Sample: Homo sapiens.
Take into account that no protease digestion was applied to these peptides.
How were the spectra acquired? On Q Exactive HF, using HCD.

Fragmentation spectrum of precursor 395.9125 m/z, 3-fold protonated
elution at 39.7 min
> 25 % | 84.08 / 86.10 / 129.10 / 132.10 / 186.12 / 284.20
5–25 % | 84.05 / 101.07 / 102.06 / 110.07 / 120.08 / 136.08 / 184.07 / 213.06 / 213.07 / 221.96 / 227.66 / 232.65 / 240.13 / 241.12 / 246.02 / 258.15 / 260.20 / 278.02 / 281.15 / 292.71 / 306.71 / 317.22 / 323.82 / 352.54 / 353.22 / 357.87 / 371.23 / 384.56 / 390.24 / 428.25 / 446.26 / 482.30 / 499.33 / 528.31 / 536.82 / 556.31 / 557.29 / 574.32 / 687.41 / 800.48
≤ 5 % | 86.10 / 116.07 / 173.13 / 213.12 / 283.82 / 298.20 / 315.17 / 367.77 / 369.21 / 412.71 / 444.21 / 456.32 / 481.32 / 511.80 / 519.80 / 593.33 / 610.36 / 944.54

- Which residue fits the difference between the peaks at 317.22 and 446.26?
  Delta = 129.04; match: glutamate (E) (residue mass 129.04).

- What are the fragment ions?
  132.10: y1+, 260.20: y2+, 317.22: y3+, 446.26: y4+, 574.32: y5+, 687.41: y6+, 800.48: y7+, 258.15: b2+, 499.33: b4+, 306.71: b5++, 428.25: y4-H2O+, 556.31: y5-H2O+, 557.29: y5-NH3+, 240.13: b2-H2O+, 241.12: b2-NH3+, 369.21: b3-NH3+, 481.32: b4-H2O+, 482.30: b4-NH3+, 298.20: b5-NH3++, 390.24: p-NH3+++, 315.17: int. EGK, 353.22: int. EKL-H2O, 371.23: int. EKL, 84.05: imm(E-H2O), 84.08: imm(K-NH3), 86.10: imm(L/I), 101.07: imm(Q), 102.06: imm(E)

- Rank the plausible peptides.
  {"KEKLIQEGKL": "secure"}

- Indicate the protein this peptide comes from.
  NADH dehydrogenase [ubiquinone] 1 beta subcomplex subunit 4 (NDUFB4, O95168), residues 112 to 121.

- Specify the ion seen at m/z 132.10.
  The peak at m/z 132.10 is y1+: the last residue (L), charge 1+.

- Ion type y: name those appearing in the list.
  y1, y2, y3, y4, y5, y6 and y7.